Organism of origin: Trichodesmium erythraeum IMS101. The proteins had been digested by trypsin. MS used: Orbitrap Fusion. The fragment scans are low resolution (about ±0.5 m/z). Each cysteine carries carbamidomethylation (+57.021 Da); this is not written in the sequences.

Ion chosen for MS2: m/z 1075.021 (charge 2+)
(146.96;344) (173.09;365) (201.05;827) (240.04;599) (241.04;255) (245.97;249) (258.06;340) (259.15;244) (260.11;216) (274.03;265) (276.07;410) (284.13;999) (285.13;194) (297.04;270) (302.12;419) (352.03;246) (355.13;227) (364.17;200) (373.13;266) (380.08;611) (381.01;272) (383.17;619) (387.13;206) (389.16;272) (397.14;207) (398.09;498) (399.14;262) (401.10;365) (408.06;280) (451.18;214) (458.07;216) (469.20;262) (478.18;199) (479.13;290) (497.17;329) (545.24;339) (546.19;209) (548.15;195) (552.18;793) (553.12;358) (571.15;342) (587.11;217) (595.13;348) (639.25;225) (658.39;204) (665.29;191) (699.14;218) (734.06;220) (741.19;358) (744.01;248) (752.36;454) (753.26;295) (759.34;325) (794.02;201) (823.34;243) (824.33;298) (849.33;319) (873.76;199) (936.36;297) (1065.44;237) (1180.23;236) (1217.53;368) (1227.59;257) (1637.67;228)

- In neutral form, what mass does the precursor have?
  Mass (neutral) 2148.027 Da, computed as (m/z − 1.00728) × 2.

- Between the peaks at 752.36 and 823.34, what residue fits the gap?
  The interval measures 70.98 and matches alanine (A), residue mass 71.04.

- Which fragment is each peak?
  146.96: y(1) +K
276.07: y(2) +E
389.16: y(3) +L
552.18: y(4) +Y
665.29: y(5) +I
752.36: y(6) +S
823.34: y(7) +A
936.36: y(8) +L
1227.59: y(10) +YQ
258.06: b(2) +EQ
759.34: b(7)
240.04: b(2)-H2O
297.04: b(3)-H2O
398.09: b(4)-H2O
497.17: b(5)-H2O
741.19: b(7)-H2O
553.12: y(4) M+1

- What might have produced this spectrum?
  {"EQGTVDEYYQLASIYLEK": "99%"}

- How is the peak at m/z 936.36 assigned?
  The signal at m/z 936.36 is annotated y(8): the last 8 residues (LASIYLEK), charge 1+.